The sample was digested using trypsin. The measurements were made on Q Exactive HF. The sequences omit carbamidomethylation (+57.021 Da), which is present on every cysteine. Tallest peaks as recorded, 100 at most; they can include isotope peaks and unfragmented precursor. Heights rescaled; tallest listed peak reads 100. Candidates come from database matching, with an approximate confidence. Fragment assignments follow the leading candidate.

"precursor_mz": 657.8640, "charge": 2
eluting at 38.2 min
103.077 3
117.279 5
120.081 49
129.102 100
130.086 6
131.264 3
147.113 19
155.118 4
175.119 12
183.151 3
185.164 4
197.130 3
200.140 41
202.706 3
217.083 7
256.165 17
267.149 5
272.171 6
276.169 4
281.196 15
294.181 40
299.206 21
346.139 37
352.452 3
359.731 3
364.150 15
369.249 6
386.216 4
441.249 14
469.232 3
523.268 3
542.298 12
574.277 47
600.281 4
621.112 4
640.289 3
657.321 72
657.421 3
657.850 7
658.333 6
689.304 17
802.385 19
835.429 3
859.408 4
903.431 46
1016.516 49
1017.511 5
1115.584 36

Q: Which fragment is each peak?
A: y9 at 1016.52; y5 at 574.28; y8 at 903.43; b2 at 200.14; y10 at 1115.58; b3 at 299.21; y7 at 802.39; y6 at 689.30; b3-H2O at 281.20; y1 at 175.12; y2 at 272.17; y9+i at 1017.51; y3 at 386.22

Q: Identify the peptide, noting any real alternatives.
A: AKVLTLDGMNPR, 99%

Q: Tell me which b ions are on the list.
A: b2 and b3.

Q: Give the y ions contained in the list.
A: y1, y2, y3, y5, y6, y7, y8, y9 and y10.

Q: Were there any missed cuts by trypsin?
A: Missed sites: 1, after K2.